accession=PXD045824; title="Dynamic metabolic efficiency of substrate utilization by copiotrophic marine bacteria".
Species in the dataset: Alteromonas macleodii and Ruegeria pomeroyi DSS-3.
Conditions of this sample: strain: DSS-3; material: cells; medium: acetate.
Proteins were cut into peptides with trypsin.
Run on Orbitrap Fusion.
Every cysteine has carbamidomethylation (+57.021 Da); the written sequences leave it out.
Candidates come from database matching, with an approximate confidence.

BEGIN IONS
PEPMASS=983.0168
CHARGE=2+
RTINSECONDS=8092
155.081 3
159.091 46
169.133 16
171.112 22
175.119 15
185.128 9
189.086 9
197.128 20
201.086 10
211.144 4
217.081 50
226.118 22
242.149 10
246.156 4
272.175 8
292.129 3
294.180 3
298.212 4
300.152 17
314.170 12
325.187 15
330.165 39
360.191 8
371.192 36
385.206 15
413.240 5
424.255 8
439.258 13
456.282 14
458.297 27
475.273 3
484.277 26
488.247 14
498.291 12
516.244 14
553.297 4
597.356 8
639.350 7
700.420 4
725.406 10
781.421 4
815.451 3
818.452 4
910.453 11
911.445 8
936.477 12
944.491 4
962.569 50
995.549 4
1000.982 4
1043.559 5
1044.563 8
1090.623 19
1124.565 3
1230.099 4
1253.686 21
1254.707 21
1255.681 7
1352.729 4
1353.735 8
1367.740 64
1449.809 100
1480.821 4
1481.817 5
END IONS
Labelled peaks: 159.091 is W immonium, 169.133 is internal PV-CO, 175.119 is y1, 189.086 is a2, 197.128 is internal PV, 211.144 is internal PL, 217.081 is b2, 226.118 is internal QP, 292.129 is internal YQ, 330.165 is b3, 360.191 is internal PVY, 488.247 is a4, 516.244 is b4, 639.350 is y5, 725.406 is y12++, 818.452 is y13++, 962.569 is y8, 1090.623 is y9, 1253.686 is y10, 1449.809 is y12
First choice: SELWPVYQPLISTYLR
Match probability: 90%
Calculated mass: 1964.0407 Da | Mass error: -11.0 ppm | Bond coverage: 8 of 15 | From protein: D-isomer specific 2-hydroxyacid dehydrogenase family protein (SPO0415, Q5LWC7) | Species: Ruegeria pomeroyi | Neutral mass: 1964.019 Da | Stretches of unproven order: S1-E2, P5-V6, P9-I11, S12-L15